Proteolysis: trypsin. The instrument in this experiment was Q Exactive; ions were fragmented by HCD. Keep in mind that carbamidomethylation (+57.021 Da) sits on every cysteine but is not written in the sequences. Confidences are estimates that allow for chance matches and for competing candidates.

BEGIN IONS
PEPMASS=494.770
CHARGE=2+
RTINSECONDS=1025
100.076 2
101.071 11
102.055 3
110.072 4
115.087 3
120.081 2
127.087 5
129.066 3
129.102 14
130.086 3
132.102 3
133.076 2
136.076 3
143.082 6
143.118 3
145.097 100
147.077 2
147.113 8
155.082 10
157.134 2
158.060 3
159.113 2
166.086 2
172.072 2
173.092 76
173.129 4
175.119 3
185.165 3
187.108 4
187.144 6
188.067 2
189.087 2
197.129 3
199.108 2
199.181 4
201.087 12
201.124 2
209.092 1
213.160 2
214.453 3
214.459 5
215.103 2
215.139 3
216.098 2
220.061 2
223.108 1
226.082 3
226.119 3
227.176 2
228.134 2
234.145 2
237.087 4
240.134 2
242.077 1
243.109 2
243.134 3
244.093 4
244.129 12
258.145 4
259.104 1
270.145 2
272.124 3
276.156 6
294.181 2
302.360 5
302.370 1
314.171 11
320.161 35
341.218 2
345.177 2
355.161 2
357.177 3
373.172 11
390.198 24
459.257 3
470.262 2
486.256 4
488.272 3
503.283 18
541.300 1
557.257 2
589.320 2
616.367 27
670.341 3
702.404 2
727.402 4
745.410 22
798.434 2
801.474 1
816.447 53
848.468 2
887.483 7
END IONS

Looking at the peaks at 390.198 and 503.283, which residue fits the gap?
The gap is 113.085, which matches leucine or isoleucine (L/I), residue mass 113.084.

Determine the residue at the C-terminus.
Lysine, i.e. K.

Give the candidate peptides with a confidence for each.
1. TAAELINEK | high, 99%

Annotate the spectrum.
y1 = 147.113, y2 = 276.156, y3 = 390.198, y4 = 503.283, y5 = 616.367, y6 = 745.410, y7 = 816.447, y8 = 887.483, b2 = 173.092, b3 = 244.129, b4 = 373.172, b5 = 486.256, y1-H2O = 129.102, y1-NH3 = 130.086, y2-H2O = 258.145, y6-H2O = 727.402, y7-H2O = 798.434, b2-H2O = 155.082, b3-H2O = 226.119, b4-H2O = 355.161, a2 = 145.097, a4 = 345.177, int. AA-CO = 115.087, int. AA = 143.082, int. LI-CO = 199.181, int. AE = 201.087, int. EL-CO = 215.139, int. NE-CO = 216.098, int. NE-H2O = 226.082, int. LI = 227.176, int. IN = 228.134, int. EL = 243.134, int. NE = 244.093, int. AAE = 272.124, int. AEL = 314.171, int. LIN = 341.218, int. INE = 357.177, int. ELIN = 470.262, imm. E = 102.055

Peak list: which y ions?
y1, y2, y3, y4, y5, y6, y7 and y8.

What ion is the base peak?
The ion at m/z 145.097 is a2, corresponding to the first 2 residues (TA), charge 1+, minus CO.

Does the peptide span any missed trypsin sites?
No missed sites.